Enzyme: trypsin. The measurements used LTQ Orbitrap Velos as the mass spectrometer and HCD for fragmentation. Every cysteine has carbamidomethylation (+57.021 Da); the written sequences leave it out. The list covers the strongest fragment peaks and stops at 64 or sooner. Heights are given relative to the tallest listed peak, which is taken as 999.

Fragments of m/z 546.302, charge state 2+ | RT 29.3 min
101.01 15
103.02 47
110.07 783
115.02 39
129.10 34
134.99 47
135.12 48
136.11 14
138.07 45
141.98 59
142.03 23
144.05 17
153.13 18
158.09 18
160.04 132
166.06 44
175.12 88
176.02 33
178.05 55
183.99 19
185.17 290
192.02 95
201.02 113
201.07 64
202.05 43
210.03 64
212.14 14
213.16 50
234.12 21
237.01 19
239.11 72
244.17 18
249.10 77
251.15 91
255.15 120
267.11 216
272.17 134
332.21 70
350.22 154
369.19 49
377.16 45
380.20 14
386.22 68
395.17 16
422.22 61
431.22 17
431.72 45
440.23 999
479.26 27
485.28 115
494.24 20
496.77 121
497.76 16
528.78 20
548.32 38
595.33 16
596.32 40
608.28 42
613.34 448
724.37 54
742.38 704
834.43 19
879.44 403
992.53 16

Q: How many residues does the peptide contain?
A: Number of residues: 9.

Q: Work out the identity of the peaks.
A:
110.07 immonium H
158.09 y1-NH3
175.12 y1
185.17 a2
213.16 b2
239.11 internal HE-CO
249.10 internal HE-H2O
251.15 internal IH
255.15 y2-NH3
267.11 internal HE
272.17 y2
332.21 b3-H2O
350.22 b3
369.19 y3-NH3
377.16 internal HEQ-H2O
380.20 internal IHE
386.22 y3
395.17 internal HEQ
431.22 y7-H2O++
431.72 y7-NH3++
440.23 y7++
485.28 y4
494.24 internal HEQV
496.77 y8++
596.32 y5-NH3
613.34 y5
724.37 y6-H2O
742.38 y6
879.44 y7
992.53 y8

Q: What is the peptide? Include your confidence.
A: VIHEQVNPR
Assignment confidence: confident, 99%